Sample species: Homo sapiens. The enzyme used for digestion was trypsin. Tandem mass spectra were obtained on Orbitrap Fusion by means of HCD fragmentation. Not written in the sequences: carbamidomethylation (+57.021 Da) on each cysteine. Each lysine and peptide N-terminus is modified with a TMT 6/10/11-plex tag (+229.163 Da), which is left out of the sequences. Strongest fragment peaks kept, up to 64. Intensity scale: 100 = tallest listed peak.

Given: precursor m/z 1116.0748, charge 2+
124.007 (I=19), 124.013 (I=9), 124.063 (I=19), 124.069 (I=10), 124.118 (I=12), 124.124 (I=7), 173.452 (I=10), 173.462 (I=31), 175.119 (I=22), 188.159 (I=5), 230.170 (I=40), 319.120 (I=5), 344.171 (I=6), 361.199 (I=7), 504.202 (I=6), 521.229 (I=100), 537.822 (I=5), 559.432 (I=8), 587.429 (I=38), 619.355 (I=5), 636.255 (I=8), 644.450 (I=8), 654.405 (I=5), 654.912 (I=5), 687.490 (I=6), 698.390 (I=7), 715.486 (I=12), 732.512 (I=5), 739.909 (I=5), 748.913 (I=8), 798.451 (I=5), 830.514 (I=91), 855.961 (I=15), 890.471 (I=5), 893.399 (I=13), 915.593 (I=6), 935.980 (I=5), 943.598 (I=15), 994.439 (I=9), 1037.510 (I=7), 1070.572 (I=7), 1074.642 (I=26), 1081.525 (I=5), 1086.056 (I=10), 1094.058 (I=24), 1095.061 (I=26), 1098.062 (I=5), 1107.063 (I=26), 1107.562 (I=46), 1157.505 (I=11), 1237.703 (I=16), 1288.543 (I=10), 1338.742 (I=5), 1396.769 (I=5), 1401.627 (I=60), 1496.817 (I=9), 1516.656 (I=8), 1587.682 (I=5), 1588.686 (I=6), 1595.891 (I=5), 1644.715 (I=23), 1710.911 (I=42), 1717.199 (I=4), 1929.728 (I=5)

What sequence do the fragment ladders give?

The uncharged mass of the precursor at m/z 1116.0748 (2+) is 2230.135 Da.

y series, C-terminal end first, starting from the mass of water plus a proton (19.018):
y1 175.119: +156.101 = R
y2 361.199: +186.080 = W
y3 521.229: +160.030 = C(+57.02)
y4 636.255: +115.026 = D
y 893.399: +257.144 = a gap consistent with R + T
y 994.439: +101.040 = T
y 1157.505: +163.066 = Y
y 1288.543: +131.038 = M
y 1401.627: +113.084 = L/I
y 1516.656: +115.029 = D
y 1587.682: +71.026 = A
y 1644.715: +57.033 = G
Final y -> MH+: 586.43 = K(+229.16) with the terminal +229.16

Series: b; read from: N-terminus; start: a proton (1.007):
b1 587.429: +586.422 = K(+229.16) with the terminal +229.16
b2 644.450: +57.021 = G
b3 715.486: +71.036 = A
b4 830.514: +115.028 = D
b5 943.598: +113.084 = L/I
b6 1074.642: +131.044 = M
b7 1237.703: +163.061 = Y
b8 1338.742: +101.039 = T
b10 1496.817: +158.075 = a gap consistent with A + S, or G + T
b11 1595.891: +99.074 = V
b12 1710.911: +115.020 = D
Gap between the last b ion and the whole peptide (MH+, less water): 502.22 = residues left unassigned

These singly charged ions give only part of the sequence: KGADLMYT(158.075 Da)VDCWR. Read L as L or I.

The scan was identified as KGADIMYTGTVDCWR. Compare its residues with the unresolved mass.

158.075 Da is GT, whose residues add up to 158.069.
Whole peptide: calculated 2230.128 Da, measured 2230.135.

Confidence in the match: 99%
Fragment matches: 175.119 [y1]; 230.170 [whole tag]; 344.171 [y2-NH3]; 361.199 [y2]; 504.202 [y3-NH3]; 521.229 [y3]; 559.432 [a1]; 587.429 [b1]; 619.355 [b7++]; 636.255 [y4]; 644.450 [b2]; 687.490 [a3]; 698.390 [b9++]; 715.486 [b3]; 739.909 [b10-H2O++]; 748.913 [b10++]; 798.451 [b11++]; 830.514 [b4]; 855.961 [b12++]; 893.399 [y7]; 935.980 [b13++]; 943.598 [b5]; 994.439 [y8]; 1074.642 [b6]; 1107.063 [precursor-H2O++]; 1107.562 [precursor-NH3++]; 1157.505 [y9]; 1237.703 [b7]; 1288.543 [y10]; 1338.742 [b8]; 1401.627 [y11]; 1496.817 [b10]; 1516.656 [y12]; 1587.682 [y13]; 1588.686 [y13 isotope]; 1595.891 [b11]; 1644.715 [y14]; 1710.911 [b12]